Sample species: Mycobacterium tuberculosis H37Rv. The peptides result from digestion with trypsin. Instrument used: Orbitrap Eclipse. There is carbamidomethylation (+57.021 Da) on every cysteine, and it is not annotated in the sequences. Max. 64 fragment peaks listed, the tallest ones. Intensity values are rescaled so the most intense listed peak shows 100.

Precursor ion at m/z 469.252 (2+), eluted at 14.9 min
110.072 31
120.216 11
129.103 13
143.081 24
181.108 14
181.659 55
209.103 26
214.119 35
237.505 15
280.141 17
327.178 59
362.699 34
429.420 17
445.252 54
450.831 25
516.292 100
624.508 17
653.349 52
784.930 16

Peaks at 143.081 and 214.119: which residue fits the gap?
The spacing of 71.038 matches alanine (A), whose residue mass is 71.037.

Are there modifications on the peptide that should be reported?
No, nothing to report.

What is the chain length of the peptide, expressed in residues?
It has 11 residues.

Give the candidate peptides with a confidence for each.
AAAAHAAAAGR 0.99

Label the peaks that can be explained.
445.252 y_5, 516.292 y_6, 653.349 y_7, 327.178 y_7 2+, 362.699 y_8 2+, 143.081 b_2, 214.119 b_3, 181.108 int AH-CO, 209.103 int AH, 280.141 int AAH, 110.072 immonium H

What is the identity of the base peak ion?
That's y_6 at m/z 516.292, in other words the last 6 residues (AAAAGR), charge 1+.

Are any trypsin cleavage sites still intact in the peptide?
It has none.

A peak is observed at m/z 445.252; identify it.
mz=445.252; ion=y_5; description=the last 5 residues (AAAGR), charge 1+

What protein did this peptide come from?
L-aspartate oxidase (nadB, P9WJJ9), residues 394 to 404.